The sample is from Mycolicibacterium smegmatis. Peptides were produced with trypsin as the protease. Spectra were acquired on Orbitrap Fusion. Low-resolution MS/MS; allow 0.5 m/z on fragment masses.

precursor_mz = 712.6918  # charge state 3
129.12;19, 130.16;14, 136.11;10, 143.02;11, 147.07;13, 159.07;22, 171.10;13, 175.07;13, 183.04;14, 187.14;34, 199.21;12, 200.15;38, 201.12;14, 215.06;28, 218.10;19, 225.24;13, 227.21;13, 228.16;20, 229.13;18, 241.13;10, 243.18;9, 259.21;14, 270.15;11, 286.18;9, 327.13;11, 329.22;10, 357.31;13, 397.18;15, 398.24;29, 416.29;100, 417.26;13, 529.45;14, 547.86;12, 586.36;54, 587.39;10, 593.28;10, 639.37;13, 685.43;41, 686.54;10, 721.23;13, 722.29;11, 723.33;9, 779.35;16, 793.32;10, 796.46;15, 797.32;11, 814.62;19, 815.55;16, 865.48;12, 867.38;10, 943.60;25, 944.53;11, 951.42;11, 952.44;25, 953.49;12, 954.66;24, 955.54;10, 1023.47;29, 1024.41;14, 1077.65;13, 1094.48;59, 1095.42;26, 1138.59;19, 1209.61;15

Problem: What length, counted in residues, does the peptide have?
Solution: The peptide has 19 residues.

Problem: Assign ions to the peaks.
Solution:
y1 +K: 147.07
y2 +A: 218.10
y4 +PT: 416.29
y5 +L: 529.45
y6 +G: 586.36
y7 +V: 685.43
y8 +E: 814.62
y9 +E: 943.60
b2 +NL: 228.16
b3 +V: 327.13
b5 +EH: 593.28
b6 +W: 779.35
b8 +DE: 1023.47
b9 +A: 1094.48
b9^2+: 547.86
y1-H2O: 129.12
y4-H2O: 398.24
y8-H2O: 796.46
a2 or y2-H2O: 200.15
W immonium: 159.07
y4 iso1: 417.26
y6 iso1: 587.39
y7 iso1: 686.54
y9 iso1: 944.53
b8 iso1: 1024.41
b9 iso1: 1095.42

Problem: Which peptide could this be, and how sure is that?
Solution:
1. NLVEHWDEAVEEVGLPTAK [0.99]

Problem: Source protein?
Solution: Cyclopropane fatty-acyl-phospholipid synthase (MSMEI_6119, I7FML1), residues 374 to 392.

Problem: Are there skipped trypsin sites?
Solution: Missed cleavages: none.